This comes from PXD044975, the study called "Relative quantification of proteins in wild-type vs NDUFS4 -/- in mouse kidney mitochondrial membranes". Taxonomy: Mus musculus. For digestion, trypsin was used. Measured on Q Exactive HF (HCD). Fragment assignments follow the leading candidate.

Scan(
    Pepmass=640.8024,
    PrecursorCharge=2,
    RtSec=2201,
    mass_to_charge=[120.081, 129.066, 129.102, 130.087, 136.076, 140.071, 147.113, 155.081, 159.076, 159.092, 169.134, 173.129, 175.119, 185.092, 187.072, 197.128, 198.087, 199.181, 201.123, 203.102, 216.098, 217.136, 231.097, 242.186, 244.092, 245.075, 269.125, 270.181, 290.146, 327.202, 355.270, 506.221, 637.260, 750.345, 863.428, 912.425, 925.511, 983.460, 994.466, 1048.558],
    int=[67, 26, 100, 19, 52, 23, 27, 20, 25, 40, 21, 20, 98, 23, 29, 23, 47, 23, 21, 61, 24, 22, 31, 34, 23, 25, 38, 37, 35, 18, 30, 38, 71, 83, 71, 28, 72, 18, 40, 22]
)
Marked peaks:
y1	175.12
y6	750.35
y5	637.26
y7	863.43
b3-H2O	198.09
y8	994.47
y4	506.22
b4-H2O	269.13
y2	290.15
b2	129.07
b3	216.10
Best hit: GASAMLIMSEDR [99%]
Modifications: none; Chemical formula: C51H89N15O19S2; Calculated monoisotopic mass: 1279.5901 Da; Precursor error: +0.1 ppm; Taxon: Mus musculus; Precursor neutral mass: 1279.590 Da; Order not shown by the fragments: G1-A2, S9-E10